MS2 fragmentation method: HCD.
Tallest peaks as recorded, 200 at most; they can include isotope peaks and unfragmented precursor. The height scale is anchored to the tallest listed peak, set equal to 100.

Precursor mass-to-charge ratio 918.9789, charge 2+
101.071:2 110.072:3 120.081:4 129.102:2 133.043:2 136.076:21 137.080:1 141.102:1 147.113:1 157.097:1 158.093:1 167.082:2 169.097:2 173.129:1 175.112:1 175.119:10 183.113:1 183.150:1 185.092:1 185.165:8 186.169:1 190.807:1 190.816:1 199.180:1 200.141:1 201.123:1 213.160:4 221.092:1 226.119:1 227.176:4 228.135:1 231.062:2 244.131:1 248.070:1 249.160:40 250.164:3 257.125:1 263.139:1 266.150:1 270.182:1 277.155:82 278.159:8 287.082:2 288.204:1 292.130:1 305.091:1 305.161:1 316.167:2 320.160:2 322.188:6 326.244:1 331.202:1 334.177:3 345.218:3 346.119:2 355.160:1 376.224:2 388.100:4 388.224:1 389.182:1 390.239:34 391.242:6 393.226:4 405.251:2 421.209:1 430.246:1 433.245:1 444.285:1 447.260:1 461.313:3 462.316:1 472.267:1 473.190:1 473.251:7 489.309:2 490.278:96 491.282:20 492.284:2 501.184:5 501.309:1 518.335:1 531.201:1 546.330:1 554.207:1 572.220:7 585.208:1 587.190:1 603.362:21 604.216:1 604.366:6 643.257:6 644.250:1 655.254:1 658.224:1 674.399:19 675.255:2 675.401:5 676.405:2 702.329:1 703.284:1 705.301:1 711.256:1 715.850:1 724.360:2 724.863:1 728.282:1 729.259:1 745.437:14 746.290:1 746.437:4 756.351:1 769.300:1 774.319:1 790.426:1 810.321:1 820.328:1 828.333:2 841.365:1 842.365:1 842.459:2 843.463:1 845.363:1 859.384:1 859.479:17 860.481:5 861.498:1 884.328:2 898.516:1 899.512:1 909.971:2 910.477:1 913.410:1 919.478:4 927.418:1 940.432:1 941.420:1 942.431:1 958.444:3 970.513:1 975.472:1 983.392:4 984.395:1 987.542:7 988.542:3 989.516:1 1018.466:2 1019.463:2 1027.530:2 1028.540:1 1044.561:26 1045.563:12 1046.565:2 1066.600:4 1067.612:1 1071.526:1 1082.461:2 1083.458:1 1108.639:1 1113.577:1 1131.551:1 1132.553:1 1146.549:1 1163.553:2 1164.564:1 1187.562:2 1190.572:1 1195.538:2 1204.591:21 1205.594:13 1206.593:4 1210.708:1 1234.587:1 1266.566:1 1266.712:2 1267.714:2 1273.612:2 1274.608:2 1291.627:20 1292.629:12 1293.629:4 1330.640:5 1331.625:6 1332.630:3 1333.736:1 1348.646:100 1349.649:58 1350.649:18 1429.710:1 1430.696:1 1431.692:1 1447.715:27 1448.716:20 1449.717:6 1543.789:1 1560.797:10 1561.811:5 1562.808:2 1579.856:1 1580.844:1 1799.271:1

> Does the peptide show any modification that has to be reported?
Yes. Mods: carbamidomethylation on C7.

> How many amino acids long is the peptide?
The peptide is 17 residues long.

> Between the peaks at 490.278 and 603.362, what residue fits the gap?
gap=113.084; residue=leucine or isoleucine (L/I); residue mass=113.084

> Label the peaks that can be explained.
175.119 y1, 322.188 y2, 393.226 y3, 490.278 y4, 603.362 y5, 674.399 y6, 745.437 y7, 859.479 y8, 430.246 y8++, 987.542 y9, 1044.561 y10, 1204.591 y11, 1291.627 y12, 1348.646 y13, 1447.715 y14, 724.360 y14++, 1560.797 y15, 277.155 b2, 390.239 b3, 489.309 b4, 546.330 b5, 1163.553 b11, 1234.587 b12, 158.093 y1-NH3, 305.161 y2-NH3, 472.267 y4-H2O, 473.251 y4-NH3, 842.459 y8-NH3, 970.513 y9-NH3, 1027.530 y10-NH3, 1187.562 y11-NH3, 1273.612 y12-H2O, 1274.608 y12-NH3, 1331.625 y13-NH3, 1429.710 y14-H2O, 715.850 y14-NH3++, 1330.640 b13-NH3, 249.160 a2, 461.313 a4, 518.335 a5, 1206.593 a12, 909.971 p-H2O++, 129.102 internal VG-CO, 141.102 internal PA-CO, 157.097 internal VG, 169.097 internal PA, 185.165 internal LV-CO, 199.180 internal LL-CO, 213.160 internal LV, 226.119 internal VGS-H2O, 227.176 internal LL, 244.131 internal VGS, 248.070 internal SC[Carbamidomethyl], 257.125 internal NAA, 270.182 internal LVG, 287.082 internal GSC[Carbamidomethyl]-H2O, 305.091 internal GSC[Carbamidomethyl], 316.167 internal PAF, 326.244 internal LLV, 346.119 internal C[Carbamidomethyl]GQ, 101.071 Imm-Q, 120.081 Imm-F, 133.043 Imm-C(cam), 136.076 Imm-Y, 137.080 Imm-Y isotope, 186.169 internal LV-CO isotope, 250.164 a2 isotope, 278.159 b2 isotope, 391.242 b3 isotope, 462.316 a4 isotope, 491.282 y4 isotope, 492.284 y4 2nd isotope, 604.366 y5 isotope, 675.401 y6 isotope, 676.405 y6 2nd isotope, 724.863 y14++ isotope, 746.437 y7 isotope, 843.463 y8-NH3 isotope, 860.481 y8 isotope, 910.477 p-H2O++ isotope, 988.542 y9 isotope, 1028.540 y10-NH3 isotope, 1045.563 y10 isotope, 1046.565 y10 2nd isotope, 1164.564 b11 isotope, 1205.594 y11 isotope, 1292.629 y12 isotope, 1293.629 y12 2nd isotope, 1332.630 y13-NH3 isotope, 1349.649 y13 isotope, 1350.649 y13 2nd isotope, 1448.716 y14 isotope, 1449.717 y14 2nd isotope, 1561.811 y15 isotope, 1562.808 y15 2nd isotope

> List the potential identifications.
1. YLLVGSC[Carbamidomethyl]GQNAALPAFR (confidence 99%)

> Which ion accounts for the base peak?
m/z 1348.646 represents y13, namely the last 13 residues (GSCGQNAALPAFR), charge 1+.

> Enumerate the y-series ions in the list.
y1, y2, y3, y4, y5, y6, y7, y8, y9, y10, y11, y12, y13, y14 and y15.

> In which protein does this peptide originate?
IgGFc-binding protein (FCGBP, Q9Y6R7), residues 888 to 904.

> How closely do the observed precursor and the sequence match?
The error is +4.4 ppm relative to the theoretical m/z of 918.9749.